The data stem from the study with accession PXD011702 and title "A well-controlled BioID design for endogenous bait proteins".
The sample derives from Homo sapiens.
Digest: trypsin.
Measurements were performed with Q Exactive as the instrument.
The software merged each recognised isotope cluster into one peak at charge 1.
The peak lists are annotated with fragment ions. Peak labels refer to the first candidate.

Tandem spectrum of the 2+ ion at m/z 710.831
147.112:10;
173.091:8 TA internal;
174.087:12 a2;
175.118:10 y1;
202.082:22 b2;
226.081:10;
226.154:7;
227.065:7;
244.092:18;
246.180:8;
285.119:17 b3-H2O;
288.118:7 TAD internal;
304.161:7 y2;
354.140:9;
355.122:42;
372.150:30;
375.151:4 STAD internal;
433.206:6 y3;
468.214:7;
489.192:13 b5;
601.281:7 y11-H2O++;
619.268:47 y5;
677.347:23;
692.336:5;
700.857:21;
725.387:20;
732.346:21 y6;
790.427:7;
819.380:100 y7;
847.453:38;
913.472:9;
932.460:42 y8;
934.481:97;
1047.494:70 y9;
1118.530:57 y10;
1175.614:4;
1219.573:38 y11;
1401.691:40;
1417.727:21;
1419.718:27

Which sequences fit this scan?
NSTADISIGEEER [0.99]

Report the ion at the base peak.
The peak at m/z 819.380 belongs to y7, i.e. the last 7 residues (SIGEEER), charge 1+.

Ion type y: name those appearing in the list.
y1, y2, y3, y5, y6, y7, y8, y9, y10 and y11.

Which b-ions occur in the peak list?
b2 and b5.

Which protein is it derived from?
Bromodomain adjacent to zinc finger domain protein 1A (BAZ1A, Q9NRL2), residues 696 to 708.